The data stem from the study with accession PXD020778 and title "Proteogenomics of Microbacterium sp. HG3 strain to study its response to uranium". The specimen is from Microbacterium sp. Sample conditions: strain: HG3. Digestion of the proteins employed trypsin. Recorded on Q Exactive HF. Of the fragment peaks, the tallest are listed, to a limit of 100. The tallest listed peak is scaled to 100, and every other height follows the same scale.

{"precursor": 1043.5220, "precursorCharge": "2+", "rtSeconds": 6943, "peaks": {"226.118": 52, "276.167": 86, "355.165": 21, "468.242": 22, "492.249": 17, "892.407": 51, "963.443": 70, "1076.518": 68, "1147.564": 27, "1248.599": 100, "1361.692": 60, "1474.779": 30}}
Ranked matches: {"ADAPQELLTALAGLDDTDTR": "very high"}
Modifications: none | Molecular formula: C87H144N24O35 | Error: +3.3 ppm | Intensity explained: 96% | Cleavages seen: 10 of 19 | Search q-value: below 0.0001 | Measured neutral mass: 2085.029 Da
Peak assignments:
* 226.118 = internal-PQ
* 276.167 = y2
* 355.165 = b4
* 492.249 = y4
* 892.407 = y8
* 963.443 = y9
* 1076.518 = y10
* 1147.564 = y11
* 1248.599 = y12
* 1361.692 = y13
* 1474.779 = y14